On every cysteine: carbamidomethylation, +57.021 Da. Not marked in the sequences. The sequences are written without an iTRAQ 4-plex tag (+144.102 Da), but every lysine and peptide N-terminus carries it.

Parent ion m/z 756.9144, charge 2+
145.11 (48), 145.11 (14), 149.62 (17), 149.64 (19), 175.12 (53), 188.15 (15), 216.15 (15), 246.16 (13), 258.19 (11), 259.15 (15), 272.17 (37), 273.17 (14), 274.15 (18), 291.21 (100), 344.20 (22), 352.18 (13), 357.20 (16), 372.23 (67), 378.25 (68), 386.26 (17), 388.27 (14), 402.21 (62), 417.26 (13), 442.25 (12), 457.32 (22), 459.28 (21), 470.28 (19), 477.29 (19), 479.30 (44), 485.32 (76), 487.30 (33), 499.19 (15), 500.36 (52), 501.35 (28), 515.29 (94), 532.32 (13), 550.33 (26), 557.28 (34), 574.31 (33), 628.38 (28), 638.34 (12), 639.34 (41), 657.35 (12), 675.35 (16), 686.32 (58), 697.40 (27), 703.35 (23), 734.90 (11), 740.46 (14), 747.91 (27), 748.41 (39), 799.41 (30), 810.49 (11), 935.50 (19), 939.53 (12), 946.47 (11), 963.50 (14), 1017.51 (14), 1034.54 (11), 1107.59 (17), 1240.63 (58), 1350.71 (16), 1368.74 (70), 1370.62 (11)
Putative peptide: ASRDEIFATSK
Confidence: almost certain, 99%
Calculated monoisotopic mass: 1511.8187 Da; Precursor error: -3.0 ppm; Intensity explained: 41%; Backbone bonds with an ion: 9 of 10; Source protein: Myosin-11 (Myh11, O08638); Protein positions: 1666-1676; Observed mass: 1511.814 Da; Residues the ladder does not order: S2-R3
Assignments: y1 at 291.21 | y2 at 378.25 | y3 at 479.30 | y4 at 550.33 | y5 at 697.40 | y6 at 810.49 | y7 at 939.53 | b1 at 216.15 | b3 at 459.28 | b4 at 574.31 | b5 at 703.35 | b5(2+) at 352.18 | b7 at 963.50 | b8 at 1034.54 | y4-H2O at 532.32 | b3-NH3 at 442.25 | b4-NH3 at 557.28 | b5-NH3 at 686.32 | b6-NH3 at 799.41 | b7-NH3 at 946.47 | b8-NH3 at 1017.51 | a1 at 188.15 | a5 at 675.35 | a7 at 935.50 | prec-H2O(2+) at 747.91 | prec-NH3(2+) at 748.41 | cleaved tag at 145.11

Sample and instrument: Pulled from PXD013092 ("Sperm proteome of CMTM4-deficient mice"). The sample comes from Mus musculus. Recorded for this sample: material: sperm; itraq mix: Cmtm4 knockout and wild type. Digested with trypsin. Mass spectrometer: Q Exactive.